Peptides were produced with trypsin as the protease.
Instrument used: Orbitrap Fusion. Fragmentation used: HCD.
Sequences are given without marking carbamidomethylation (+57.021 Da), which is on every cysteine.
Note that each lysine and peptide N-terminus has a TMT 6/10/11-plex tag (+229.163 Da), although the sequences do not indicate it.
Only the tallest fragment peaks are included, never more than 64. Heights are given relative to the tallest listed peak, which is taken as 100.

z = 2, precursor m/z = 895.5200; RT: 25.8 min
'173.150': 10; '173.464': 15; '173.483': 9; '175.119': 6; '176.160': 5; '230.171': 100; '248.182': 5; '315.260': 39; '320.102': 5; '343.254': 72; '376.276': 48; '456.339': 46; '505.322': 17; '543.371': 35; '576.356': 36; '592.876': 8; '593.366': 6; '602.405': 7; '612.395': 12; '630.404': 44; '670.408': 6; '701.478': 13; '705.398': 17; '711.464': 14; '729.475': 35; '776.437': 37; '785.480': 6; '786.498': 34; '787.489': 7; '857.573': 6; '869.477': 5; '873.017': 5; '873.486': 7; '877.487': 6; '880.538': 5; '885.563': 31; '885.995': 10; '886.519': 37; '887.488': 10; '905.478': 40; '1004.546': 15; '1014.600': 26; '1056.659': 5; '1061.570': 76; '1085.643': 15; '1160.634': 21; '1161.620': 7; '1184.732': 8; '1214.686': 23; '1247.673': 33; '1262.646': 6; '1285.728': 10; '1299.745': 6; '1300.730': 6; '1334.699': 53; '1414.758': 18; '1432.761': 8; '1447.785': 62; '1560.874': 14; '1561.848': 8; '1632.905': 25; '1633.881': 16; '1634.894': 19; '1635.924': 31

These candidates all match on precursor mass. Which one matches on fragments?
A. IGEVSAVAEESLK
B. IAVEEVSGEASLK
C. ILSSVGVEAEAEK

Answer: C
Matching b and y ions: 4 for A, 4 for B and 24 for C.

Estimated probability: 0.99
Annotated peaks: tag ion at 230.171; y8 at 1061.570; b1 at 343.254; y12 at 1447.785; y11 at 1334.699; y1 at 376.276; b2 at 456.339; b4 at 630.404; y6 at 905.478; a1 at 315.260; y5 at 776.437; parent-H2O²⁺ at 886.519; y3 at 576.356; b5 at 729.475; b3 at 543.371; b6 at 786.498; y10 at 1247.673; b7 at 885.563; b8 at 1014.600; b10 at 1214.686; y9 at 1160.634; b12 at 1414.758; y4 at 705.398; y2 at 505.322; b9 at 1085.643; y7 at 1004.546; b5-H2O at 711.464; a5 at 701.478; b4-H2O at 612.395; b11 at 1285.728; a4 at 602.405; a7 at 857.573